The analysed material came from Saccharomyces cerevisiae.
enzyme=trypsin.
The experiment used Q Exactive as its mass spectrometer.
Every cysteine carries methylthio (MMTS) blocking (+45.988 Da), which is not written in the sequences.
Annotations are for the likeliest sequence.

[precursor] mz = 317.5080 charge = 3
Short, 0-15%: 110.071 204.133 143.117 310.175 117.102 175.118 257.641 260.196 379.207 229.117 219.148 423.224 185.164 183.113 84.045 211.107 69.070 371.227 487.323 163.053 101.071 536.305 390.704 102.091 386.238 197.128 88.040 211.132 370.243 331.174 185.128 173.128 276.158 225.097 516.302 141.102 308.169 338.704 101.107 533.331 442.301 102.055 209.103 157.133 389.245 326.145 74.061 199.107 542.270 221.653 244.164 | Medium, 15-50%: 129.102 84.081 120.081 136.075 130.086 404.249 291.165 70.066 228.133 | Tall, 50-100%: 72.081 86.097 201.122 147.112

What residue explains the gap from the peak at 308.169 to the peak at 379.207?
The residue mass of alanine (A) is 71.037, which matches the gap of 71.038.

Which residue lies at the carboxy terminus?
Lysine, i.e. K.

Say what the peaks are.
y1+ +K = 147.112 | y1++ = 74.061 | y2+ +Y = 310.175 | y6++ = 390.704 | b3+ +GIH = 308.169 | b4+ +A = 379.207 | b5+ +Y = 542.270 | y1-H2O+ = 129.102 | y1-NH3+ = 130.086 | a2+ = 143.117 | internal-HA = 209.103 | V immonium = 72.081 | K-NH3 immonium = 84.081 | L/I immonium = 86.097 | K immonium = 101.107 | H immonium = 110.071 | Y immonium = 136.075

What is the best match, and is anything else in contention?
  GIHAYVYK (99%)